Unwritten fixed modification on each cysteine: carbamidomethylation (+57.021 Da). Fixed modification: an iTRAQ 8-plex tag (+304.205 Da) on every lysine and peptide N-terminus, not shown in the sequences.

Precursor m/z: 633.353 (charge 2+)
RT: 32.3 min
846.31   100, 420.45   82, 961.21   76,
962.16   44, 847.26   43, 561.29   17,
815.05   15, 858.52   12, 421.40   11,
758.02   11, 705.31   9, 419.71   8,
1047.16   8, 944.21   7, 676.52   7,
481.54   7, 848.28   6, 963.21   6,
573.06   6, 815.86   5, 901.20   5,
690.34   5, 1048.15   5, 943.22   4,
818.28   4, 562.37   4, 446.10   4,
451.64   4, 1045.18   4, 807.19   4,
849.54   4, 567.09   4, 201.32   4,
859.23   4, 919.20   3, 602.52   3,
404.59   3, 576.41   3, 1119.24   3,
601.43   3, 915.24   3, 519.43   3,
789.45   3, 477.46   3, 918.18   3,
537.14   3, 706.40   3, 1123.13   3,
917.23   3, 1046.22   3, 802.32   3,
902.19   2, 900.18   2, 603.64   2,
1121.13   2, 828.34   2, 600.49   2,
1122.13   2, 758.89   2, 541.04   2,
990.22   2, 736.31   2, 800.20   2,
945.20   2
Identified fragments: 561.29 (y5), 690.34 (y6 +E), 789.45 (y7 +V), 846.31 (y8 +G), 420.45 (b1 +N[Deamidated]), 576.41 (b3 +GV), 705.31 (b4 +E), 818.28 (b5 +L), 828.34 (y8-H2O), 421.40 (b1 isotope), 562.37 (y5 isotope), 706.40 (b4 isotope), 847.26 (y8 isotope)
Sequences that fit:
* N[Deamidated]GVELTATR (prob. 99%)
Calculated mass: 1264.6930 Da
Bonds covered: 5 of 8
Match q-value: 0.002
Protein match: Neuroplastin (Nptn, P97546)
Observed mass: 1264.691 Da

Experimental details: The origin of the sample is Rattus rattus. Sample conditions: material: INS-1E insulinoma cells; strain: INS-1E. enzyme=trypsin. Instrument used: LTQ Orbitrap Velos. Fragmentation used: CID. Fragment masses are of low resolution, good to about 0.5 m/z.